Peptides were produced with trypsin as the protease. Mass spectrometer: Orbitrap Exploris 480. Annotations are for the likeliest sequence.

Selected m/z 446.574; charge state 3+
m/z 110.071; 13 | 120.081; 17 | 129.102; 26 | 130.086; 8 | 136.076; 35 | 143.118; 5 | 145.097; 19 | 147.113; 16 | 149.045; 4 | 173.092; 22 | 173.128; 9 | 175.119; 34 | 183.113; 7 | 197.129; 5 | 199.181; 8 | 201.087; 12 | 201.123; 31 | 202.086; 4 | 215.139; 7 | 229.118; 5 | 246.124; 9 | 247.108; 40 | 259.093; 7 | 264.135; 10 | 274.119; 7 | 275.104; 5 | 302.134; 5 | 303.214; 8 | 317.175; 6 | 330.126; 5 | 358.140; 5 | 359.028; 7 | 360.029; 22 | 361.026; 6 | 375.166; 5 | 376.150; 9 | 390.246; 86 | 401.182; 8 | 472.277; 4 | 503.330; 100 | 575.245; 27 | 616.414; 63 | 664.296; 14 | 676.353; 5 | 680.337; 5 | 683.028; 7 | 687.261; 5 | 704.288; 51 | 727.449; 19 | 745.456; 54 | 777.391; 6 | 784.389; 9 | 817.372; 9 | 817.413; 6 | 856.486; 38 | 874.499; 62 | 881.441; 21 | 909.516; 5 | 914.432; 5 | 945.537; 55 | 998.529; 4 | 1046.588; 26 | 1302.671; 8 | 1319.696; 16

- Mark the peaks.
  175.119 [y1 +R] | 303.214 [y2 +K] | 390.246 [y3 +S] | 503.330 [y4 +I] | 616.414 [y5 +L] | 745.456 [y6 +E] | 874.499 [y7 +E] | 945.537 [y8 +A] | 1046.588 [y9 +T] | 727.449 [y6-H2O] | 856.486 [y7-H2O] | 274.119 [b2-H2O] | 275.104 [b2-NH3] | 375.166 [b3-H2O] | 376.150 [b3-NH3] | 575.245 [b5-H2O] | 704.288 [b6-H2O] | 817.372 [b7-H2O] | 264.135 [a2] | 145.097 [internal TA-CO] | 173.092 [internal TA] | 173.128 [internal IS-CO] | 183.113 [internal IS-H2O] | 201.087 [internal AE] | 201.123 [internal IS] | 259.093 [internal EE] | 302.134 [internal TAE] | 136.076 [Y immonium]

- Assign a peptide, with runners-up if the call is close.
  QYTAEELISKR [0.99]

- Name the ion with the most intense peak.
  The ion at m/z 503.330 is y4, corresponding to the last 4 residues (ISKR), charge 1+.

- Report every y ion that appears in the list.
  y1, y2, y3, y4, y5, y6, y7, y8 and y9.

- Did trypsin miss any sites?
  1, located after K10.

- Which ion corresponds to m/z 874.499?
  The ion y7 gives the peak at m/z 874.499; it corresponds to the last 7 residues (EELISKR), charge 1+.